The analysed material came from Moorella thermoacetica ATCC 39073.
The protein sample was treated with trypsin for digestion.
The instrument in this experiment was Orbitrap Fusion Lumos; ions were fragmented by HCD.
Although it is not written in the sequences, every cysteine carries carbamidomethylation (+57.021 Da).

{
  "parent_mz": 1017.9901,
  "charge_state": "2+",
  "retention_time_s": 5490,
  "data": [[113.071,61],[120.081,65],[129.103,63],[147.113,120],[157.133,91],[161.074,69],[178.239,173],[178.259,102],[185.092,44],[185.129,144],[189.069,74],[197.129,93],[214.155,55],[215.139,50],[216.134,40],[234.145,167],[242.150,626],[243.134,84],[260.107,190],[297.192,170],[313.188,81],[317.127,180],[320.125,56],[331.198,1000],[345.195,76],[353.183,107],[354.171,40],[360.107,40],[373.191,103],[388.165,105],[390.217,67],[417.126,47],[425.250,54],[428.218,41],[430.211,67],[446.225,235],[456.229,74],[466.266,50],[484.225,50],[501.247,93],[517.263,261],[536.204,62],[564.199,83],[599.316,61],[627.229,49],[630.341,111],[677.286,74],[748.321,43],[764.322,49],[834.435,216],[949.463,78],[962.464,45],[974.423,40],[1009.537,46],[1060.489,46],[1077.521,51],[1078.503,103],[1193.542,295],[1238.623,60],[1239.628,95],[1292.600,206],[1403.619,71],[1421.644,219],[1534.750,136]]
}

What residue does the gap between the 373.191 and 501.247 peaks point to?
That is a gap of 128.056, so it matches glutamine (Q) (residue mass 128.059).

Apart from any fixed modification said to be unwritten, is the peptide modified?
None to report.

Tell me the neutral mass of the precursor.
2033.966 Da = 2 × (m/z − 1.00728).

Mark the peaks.
y1 at 147.113, y2 at 234.145, y3 at 331.198, y4 at 446.225, y5 at 517.263, y6 at 630.341, y8 at 834.435, y9 at 949.463, y10 at 1078.503, y11 at 1193.542, y12 at 1292.600, y13 at 1421.644, b2 at 185.129, b3 at 242.150, b4 at 373.191, b5 at 501.247, y1-H2O at 129.103, y2-H2O at 216.134, y3-H2O at 313.188, y4-H2O at 428.218, y10-H2O at 1060.489, b5-NH3 at 484.225, a2 at 157.133, a3 at 214.155, a4 at 345.195, int GM-CO at 161.074, int PS at 185.092, int GM at 189.069, int LE-CO at 215.139, int LE at 243.134, int MQ at 260.107, int GMQ at 317.127, int DGF at 320.125, int DED at 360.107, int AGMQ at 388.165, int DEDG at 417.126, int GMQL at 430.211, F immonium at 120.081

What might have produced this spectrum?
LAGMQLEVDEDGFIADPSK, secure, 99%